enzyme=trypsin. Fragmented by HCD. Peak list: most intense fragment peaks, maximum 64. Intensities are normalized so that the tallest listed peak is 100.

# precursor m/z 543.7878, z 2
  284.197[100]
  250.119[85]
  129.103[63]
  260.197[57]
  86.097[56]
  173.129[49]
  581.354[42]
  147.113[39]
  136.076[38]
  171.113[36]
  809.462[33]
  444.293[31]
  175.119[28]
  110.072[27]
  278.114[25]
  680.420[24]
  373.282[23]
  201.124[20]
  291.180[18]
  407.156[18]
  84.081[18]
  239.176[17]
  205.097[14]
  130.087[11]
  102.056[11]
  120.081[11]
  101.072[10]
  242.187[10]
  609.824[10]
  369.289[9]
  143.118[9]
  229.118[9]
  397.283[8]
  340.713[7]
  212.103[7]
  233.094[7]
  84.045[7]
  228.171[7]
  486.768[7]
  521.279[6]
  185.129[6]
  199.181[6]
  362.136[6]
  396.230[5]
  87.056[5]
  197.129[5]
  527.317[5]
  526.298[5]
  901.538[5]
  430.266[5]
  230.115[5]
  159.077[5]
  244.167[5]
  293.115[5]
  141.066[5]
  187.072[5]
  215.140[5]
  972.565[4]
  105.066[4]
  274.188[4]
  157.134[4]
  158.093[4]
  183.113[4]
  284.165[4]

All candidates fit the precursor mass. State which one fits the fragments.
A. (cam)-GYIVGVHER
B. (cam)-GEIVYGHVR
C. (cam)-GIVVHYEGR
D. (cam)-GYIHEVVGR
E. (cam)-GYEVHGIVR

Choose E, (cam)-GYEVHGIVR.

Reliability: probable
Peak labels: 250.119 = a2, 86.097 = imm L/I, 581.354 = y5, 136.076 = imm Y, 171.113 = internal GI, 809.462 = y7, 444.293 = y4, 175.119 = y1, 110.072 = imm H, 278.114 = b2, 680.420 = y6, 201.124 = internal EV-28, 291.180 = y5^2, 407.156 = b3, 102.056 = imm E, 143.118 = internal GI-28, 229.118 = internal EV, 340.713 = y6^2, 84.045 = imm E-18, 486.768 = y8^2, 396.230 = y7-18^2, 87.056 = a1, 293.115 = internal YE, 274.188 = y2, 158.093 = y1-17